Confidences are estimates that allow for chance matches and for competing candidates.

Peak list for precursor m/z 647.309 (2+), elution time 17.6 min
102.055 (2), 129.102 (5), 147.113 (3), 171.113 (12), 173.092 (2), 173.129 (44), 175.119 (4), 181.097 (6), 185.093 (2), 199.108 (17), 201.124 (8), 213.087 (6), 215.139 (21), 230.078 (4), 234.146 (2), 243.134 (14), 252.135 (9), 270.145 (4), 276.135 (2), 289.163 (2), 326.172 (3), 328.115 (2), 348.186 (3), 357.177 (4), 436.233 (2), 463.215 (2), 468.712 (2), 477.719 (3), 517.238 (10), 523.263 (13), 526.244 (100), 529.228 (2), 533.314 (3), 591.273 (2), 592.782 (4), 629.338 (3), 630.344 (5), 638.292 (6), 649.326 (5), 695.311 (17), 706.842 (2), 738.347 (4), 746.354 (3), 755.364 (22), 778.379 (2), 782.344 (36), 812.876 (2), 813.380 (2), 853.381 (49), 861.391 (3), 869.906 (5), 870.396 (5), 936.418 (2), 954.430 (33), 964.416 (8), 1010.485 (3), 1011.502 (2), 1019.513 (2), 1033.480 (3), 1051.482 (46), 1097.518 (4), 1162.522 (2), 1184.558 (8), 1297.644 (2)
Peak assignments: 102.055 imm E, 171.113 PT-CO internal, 173.092 TA internal, 175.119 y1, 181.097 PT-H2O internal, 199.108 PT internal, 215.139 a2, 243.134 b2, 252.135 PTA-H2O internal, 270.145 PTA internal, 289.163 y3, 357.177 PTAS internal, 436.233 y4, 468.712 y10-H2O²⁺, 477.719 y10²⁺, 517.238 y11-H2O²⁺, 523.263 y5, 526.244 y11²⁺, 529.228 PTASGD internal, 638.292 y6, 695.311 y7, 782.344 y8, 853.381 y9, 936.418 y10-H2O, 954.430 y10, 1033.480 y11-H2O, 1051.482 y11, 1162.522 y12-H2O
Proposed peptide: LEPTASGDSFGGR
Reliability: 0.99
Mods: none; Elemental formula: C54H84N16O21; Cleavages seen: 10 of 12; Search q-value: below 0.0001; From protein: TonB-dependent receptor plug (Celly_0308, F0RHN4); Residues: 159-171; Organism: Cellulophaga lytica; Stretches of unproven order: L1-E2
Probable co-eluting peptide: SINDPDLSSGSKFQDNSK [z=3] - 147.113 y1, 201.124 b2, 234.146 y2, 348.186 y3, 463.215 y4, 591.273 y5, 738.347 y6, 755.364 b7, 1010.485 y9, 1097.518 y10, 1184.558 y11, 1297.644 y12

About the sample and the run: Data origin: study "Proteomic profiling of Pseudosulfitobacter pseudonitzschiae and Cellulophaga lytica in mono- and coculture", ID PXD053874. Species in the dataset: Cellulophaga lytica and Pseudosulfitobacter pseudonitzschiae. Conditions of this sample: material: cells from agar colonies; medium: RMAR agar (1.2% agar). Digestion enzyme: trypsin. Peptides were fragmented with HCD and the spectra were recorded on Orbitrap Exploris 480.